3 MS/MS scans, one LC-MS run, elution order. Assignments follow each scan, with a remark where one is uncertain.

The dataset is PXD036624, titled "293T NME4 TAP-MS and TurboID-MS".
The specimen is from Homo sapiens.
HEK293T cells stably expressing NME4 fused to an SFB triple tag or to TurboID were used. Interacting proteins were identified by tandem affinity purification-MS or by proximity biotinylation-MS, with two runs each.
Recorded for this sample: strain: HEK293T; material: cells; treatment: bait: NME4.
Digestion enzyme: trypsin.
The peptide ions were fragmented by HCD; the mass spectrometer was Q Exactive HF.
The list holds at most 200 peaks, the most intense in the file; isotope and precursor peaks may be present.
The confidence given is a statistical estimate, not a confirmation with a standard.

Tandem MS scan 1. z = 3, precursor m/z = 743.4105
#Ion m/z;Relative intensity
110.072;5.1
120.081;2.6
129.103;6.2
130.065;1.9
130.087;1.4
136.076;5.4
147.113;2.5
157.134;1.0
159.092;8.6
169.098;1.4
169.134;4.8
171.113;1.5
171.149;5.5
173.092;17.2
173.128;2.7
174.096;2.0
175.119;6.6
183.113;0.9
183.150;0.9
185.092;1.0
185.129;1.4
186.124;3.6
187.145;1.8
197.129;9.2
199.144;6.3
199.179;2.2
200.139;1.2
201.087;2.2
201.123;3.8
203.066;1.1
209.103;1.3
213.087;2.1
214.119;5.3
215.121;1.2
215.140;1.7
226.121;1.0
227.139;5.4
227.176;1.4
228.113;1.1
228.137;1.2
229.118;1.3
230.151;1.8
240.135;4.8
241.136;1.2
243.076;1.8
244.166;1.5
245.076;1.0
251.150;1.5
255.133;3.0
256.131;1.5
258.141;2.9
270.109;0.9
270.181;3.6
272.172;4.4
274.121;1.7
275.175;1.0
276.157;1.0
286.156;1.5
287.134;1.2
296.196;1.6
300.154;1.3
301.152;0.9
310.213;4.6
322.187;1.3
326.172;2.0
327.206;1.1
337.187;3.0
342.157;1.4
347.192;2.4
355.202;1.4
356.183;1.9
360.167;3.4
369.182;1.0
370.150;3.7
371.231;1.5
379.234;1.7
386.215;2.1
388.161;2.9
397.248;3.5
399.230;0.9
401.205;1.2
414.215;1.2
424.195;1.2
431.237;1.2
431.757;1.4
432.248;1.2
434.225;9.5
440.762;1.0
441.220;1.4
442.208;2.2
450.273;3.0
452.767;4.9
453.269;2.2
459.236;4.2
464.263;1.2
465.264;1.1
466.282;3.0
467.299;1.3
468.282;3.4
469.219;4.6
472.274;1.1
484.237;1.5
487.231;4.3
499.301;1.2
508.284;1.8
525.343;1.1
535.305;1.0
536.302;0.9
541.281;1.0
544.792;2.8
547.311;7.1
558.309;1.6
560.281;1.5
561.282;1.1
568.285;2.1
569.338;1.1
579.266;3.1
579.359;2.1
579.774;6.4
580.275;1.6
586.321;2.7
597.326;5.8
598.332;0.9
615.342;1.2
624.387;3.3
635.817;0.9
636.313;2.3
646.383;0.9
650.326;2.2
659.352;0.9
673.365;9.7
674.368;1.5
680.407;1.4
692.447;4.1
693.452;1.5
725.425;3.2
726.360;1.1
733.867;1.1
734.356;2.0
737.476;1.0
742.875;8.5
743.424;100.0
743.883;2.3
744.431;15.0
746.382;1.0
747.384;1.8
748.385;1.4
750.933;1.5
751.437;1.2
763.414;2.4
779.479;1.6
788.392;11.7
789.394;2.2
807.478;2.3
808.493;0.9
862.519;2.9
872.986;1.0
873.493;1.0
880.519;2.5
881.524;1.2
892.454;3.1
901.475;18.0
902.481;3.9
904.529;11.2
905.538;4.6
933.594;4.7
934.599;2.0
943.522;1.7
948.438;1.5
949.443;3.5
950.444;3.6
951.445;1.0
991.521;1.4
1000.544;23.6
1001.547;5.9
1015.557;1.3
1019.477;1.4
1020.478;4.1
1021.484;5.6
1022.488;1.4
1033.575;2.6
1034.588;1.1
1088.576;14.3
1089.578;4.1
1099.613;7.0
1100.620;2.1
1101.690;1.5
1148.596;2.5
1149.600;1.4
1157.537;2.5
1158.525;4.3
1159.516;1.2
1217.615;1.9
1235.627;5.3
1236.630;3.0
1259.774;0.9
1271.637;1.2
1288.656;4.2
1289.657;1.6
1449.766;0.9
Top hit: (+26.02)-DLTKPVVTISDEPDILYKR
Estimated probability: 75%
Ions assigned: 136.076 immonium Y, 175.119 y1, 227.139 a2, 255.133 b2, 356.183 b3, 431.757 b8-18^2, 432.248 b8-17^2, 440.762 b8^2, 452.767 y7^2, 453.269 y7^2 iso1, 466.282 y3, 508.284 y8-18^2, 579.359 y4, 680.407 b6, 692.447 y5, 693.452 y5 iso1, 779.479 b7, 807.478 y6, 862.519 b8-18, 872.986 y15^2, 873.493 y15^2 iso1, 880.519 b8, 881.524 b8 iso1, 904.529 y7, 905.538 y7 iso1, 1015.557 y8-18, 1033.575 y8, 1148.596 y9, 1149.600 y9 iso1, 1217.615 y10-18, 1235.627 y10, 1236.630 y10 iso1, 1449.766 y12

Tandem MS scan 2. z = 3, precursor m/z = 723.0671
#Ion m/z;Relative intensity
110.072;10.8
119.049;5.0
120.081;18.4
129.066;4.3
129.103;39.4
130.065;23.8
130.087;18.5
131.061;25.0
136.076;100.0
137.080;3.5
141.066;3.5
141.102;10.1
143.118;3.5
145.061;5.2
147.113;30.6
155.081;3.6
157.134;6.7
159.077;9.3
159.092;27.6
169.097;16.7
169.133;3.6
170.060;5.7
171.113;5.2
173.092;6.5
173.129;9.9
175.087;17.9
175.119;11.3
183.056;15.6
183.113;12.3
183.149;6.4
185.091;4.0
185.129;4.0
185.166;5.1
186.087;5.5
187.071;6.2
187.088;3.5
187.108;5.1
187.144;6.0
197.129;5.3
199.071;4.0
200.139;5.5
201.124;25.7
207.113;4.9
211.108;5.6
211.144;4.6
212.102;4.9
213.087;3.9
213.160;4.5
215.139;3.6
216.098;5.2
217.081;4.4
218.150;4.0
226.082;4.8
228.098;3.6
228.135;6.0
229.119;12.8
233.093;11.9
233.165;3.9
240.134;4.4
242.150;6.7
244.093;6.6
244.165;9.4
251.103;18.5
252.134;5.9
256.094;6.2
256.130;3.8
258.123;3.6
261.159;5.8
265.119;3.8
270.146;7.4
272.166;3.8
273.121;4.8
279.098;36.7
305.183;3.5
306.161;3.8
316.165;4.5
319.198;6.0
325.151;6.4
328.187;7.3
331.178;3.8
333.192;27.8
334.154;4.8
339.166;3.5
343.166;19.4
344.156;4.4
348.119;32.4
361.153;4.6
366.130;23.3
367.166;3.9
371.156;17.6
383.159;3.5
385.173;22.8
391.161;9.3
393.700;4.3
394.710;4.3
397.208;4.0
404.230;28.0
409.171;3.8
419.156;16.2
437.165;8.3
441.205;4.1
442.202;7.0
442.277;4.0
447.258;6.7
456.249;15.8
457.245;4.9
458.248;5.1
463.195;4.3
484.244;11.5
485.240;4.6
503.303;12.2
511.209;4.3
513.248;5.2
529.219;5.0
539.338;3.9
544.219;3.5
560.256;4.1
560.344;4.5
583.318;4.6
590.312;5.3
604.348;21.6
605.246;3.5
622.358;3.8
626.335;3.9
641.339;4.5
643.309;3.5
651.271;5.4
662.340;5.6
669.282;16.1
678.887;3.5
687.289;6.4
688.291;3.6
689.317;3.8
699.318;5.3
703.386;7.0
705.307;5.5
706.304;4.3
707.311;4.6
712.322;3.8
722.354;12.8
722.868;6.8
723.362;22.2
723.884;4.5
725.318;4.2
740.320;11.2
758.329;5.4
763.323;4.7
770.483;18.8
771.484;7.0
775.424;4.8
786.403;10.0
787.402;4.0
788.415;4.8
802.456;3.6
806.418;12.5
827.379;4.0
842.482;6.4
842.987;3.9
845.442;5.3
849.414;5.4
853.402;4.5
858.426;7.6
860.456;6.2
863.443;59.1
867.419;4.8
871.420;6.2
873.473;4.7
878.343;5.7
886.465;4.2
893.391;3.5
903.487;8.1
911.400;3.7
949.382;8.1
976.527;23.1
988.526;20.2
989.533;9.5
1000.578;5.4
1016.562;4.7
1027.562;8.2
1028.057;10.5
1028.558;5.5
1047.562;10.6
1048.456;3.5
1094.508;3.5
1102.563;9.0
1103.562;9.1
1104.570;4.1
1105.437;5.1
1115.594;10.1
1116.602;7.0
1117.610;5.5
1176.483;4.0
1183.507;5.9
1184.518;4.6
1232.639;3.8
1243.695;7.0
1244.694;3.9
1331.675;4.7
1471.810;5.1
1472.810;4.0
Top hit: ISD(-18.01)SVLVDIKDTEPLIQTAK
Estimated probability: 35%
Other contenders: ISDS(-18.01)VLVDIKDTEPLIQTAK (prob. 30%); IS(-18.01)DSVLVDIKDTEPLIQTAK (prob. 15%); ISDSVLVD(-18.01)IKDTEPLIQTAK (prob. 5%)
Ions assigned for the leading candidate: 129.103 y1-18, 130.087 y1-17, 147.113 y1, 173.129 a2, 183.113 b2-18, 200.139 y2-18, 201.124 b2, 218.150 y2, 270.146 a3, 272.166 y5-17^2, 319.198 y3, 367.166 b4-18, 385.173 b4, 447.258 y4, 456.249 a5, 484.244 b5, 560.344 y5, 622.358 y11^2, 626.335 b12-17^2, 678.887 y12^2, 770.483 y7, 771.484 y7 iso1, 842.482 y15^2, 842.987 y15^2 iso1, 1000.578 y9, 1027.562 y19^2, 1028.057 y19^2 iso1, 1028.558 y19^2 iso2, 1115.594 y10, 1116.602 y10 iso1, 1117.610 y10 iso2, 1243.695 y11, 1244.694 y11 iso1, 1471.810 y13, 1472.810 y13 iso1

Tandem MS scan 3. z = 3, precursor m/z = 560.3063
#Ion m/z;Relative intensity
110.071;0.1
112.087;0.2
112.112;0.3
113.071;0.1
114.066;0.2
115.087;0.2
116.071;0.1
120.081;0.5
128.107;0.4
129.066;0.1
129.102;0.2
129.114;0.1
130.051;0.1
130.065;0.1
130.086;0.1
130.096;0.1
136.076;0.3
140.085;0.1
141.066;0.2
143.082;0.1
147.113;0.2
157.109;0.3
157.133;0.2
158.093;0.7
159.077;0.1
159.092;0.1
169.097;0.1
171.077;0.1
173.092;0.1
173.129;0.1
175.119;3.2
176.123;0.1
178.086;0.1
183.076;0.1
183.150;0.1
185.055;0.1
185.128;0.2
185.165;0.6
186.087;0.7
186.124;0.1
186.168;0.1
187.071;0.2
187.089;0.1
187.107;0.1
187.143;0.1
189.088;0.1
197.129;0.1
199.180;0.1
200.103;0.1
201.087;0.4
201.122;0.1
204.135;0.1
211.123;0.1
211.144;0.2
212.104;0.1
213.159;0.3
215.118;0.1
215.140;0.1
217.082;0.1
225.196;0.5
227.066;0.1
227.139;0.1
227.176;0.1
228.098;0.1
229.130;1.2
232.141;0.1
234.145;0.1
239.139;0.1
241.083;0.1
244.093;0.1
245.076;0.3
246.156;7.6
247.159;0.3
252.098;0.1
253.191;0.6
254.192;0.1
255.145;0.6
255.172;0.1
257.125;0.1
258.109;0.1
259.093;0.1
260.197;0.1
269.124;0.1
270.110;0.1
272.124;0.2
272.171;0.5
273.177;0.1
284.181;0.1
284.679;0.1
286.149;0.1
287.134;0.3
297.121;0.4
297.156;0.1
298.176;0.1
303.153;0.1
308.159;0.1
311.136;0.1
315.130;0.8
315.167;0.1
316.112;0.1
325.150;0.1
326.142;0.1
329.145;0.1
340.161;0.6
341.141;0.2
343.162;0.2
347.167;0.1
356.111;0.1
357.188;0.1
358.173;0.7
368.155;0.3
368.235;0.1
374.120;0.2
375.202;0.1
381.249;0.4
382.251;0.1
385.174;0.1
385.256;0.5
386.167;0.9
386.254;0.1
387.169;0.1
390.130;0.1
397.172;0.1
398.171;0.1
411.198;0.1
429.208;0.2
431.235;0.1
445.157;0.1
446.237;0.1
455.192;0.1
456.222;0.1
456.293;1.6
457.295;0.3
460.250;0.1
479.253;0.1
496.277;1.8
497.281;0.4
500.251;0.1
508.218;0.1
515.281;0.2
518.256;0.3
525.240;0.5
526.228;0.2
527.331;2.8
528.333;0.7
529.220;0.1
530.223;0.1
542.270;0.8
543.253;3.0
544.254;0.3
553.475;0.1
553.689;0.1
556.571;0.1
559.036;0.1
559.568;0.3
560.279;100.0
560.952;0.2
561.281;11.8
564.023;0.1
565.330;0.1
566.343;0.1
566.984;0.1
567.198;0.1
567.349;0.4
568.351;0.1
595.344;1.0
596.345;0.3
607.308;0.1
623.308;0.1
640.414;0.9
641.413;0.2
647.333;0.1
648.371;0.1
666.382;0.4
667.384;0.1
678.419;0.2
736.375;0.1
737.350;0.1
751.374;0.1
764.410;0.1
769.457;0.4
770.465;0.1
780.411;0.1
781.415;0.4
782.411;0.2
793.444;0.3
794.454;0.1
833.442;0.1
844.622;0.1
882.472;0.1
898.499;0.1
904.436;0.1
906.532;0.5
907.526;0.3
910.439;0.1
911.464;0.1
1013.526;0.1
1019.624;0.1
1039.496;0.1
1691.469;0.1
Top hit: (+26.02)-ILQDVADEEIAALPR
Estimated probability: 85%
Theoretical neutral mass: 1677.8938 Da
Ions assigned: 112.087 immonium R-17, 112.112 a1, 129.114 immonium R, 157.109 y1-18, 158.093 y1-17, 175.119 y1, 176.123 y1 iso1, 225.196 a2, 253.191 b2, 254.192 b2 iso1, 255.145 y2-17, 272.171 y2, 273.177 y2 iso1, 316.112 int(ADE), 343.162 int(QDV), 356.111 int(DEE-18), 374.120 int(DEE), 381.249 b3, 382.251 b3 iso1, 385.256 y3, 445.157 int(ADEE), 456.293 y4, 457.295 y4 iso1, 479.253 b4-17, 496.277 b4, 497.281 b4 iso1, 527.331 y5, 528.333 y5 iso1, 567.349 a5, 568.351 a5 iso1, 595.344 b5, 596.345 b5 iso1, 640.414 y6, 641.413 y6 iso1, 648.371 b6-18, 666.382 b6, 667.384 b6 iso1, 769.457 y7, 770.465 y7 iso1, 781.415 b7, 898.499 y8, 1013.526 y9, 1039.496 b9